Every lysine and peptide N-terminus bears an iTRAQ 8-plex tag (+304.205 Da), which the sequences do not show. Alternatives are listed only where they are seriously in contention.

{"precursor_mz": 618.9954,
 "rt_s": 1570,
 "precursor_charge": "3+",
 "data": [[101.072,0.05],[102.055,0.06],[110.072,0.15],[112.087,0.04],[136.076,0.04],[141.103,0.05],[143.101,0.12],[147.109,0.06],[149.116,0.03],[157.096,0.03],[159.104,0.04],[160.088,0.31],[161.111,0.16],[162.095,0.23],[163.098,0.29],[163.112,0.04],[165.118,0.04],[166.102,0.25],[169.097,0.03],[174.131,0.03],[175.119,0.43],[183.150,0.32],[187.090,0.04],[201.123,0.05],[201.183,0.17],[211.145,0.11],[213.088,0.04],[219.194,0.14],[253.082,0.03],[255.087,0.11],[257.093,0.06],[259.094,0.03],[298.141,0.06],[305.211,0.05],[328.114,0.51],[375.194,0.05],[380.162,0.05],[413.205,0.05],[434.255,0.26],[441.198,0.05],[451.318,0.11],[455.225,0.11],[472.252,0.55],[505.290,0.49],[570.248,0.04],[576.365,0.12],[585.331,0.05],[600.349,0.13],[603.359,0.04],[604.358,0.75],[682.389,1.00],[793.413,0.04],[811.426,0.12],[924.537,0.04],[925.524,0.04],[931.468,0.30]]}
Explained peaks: y1 +R = 175.119, y3 +AE = 375.194, y4 +P = 472.252, y5 +L = 585.331, y6 +P = 682.389, y7 +E = 811.426, b1 +E = 434.255, b2 +A = 505.290, b3 +V = 604.358, b6 +PDD = 931.468, y4-17 = 455.225, y7-18 = 793.413, a3 = 576.365, PA-28 internal = 141.103, PA internal = 169.097, PL-28 internal = 183.150, PL internal = 211.145, PD internal = 213.088, PAE internal = 298.141, PDD internal = 328.114, PDDL internal = 441.198, imm E = 102.055, imm R-17 = 112.087, cleaved tag = 305.211
Proposed peptide: EAVPDDLEPLPAER (prob. 0.99)
Modifications: only the fixed ones | Formula: C74[13C]7H131N20[15N]O28 | Monoisotopic mass: 1853.9678 Da | Precursor error: -1.8 ppm | Intensity explained: 65% | Cleavages seen: 10 of 13 | Order not fixed by the main ion series: P4-D6, A12-E13

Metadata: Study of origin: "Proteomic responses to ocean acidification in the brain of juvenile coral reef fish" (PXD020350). Material from Acanthochromis polyacanthus was analysed. Experimental condition: material: whole brain; time: juvenile, 5 weeks old; extract: protein, tryptic peptides, SCX fractionated; mixed channels: control and elevated CO2 (short-term, long-term, inter-generational) for sensitive and tolerant parental phenotypes. The proteins had been digested by trypsin. Instrument | Q Exactive HF.